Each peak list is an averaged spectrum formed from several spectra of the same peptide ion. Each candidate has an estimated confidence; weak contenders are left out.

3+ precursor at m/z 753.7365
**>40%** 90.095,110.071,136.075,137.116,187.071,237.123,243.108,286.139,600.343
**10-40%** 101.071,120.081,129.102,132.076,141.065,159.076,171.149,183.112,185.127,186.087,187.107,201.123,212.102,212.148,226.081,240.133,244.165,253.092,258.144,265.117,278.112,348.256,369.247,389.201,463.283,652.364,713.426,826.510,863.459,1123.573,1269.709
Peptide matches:
- ADVVTYNQVTDVQILHDK[Label:13C(6)15N(2)]GK[Label:13C(6)15N(2)] (prob. 0.90)
Formula: C86[13C]12H159N23[15N]4O33
Residues the ladder does not order: A1-D2, V4-V9, T10-Q13, G19-K20
Peak annotations:
  101.071 Q immonium
  110.071 H immonium
  136.075 Y immonium
  137.116 y1-H2O
  159.076 a2
  183.112 int VT-H2O
  187.071 b2
  201.123 int VT
  212.148 y2
  237.123 int TY-CO
  243.108 int NQ
  253.092 int HD
  258.144 a3
  265.117 int TY
  278.112 int YN
  286.139 b3
  348.256 y3
  389.201 int HDK[Label:13C(6)15N(2)]
  463.283 y4
  600.343 y5
  713.426 y6
  826.510 y7
  1269.709 y11

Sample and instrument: The sample was taken from Escherichia coli. Peptides were fragmented with HCD.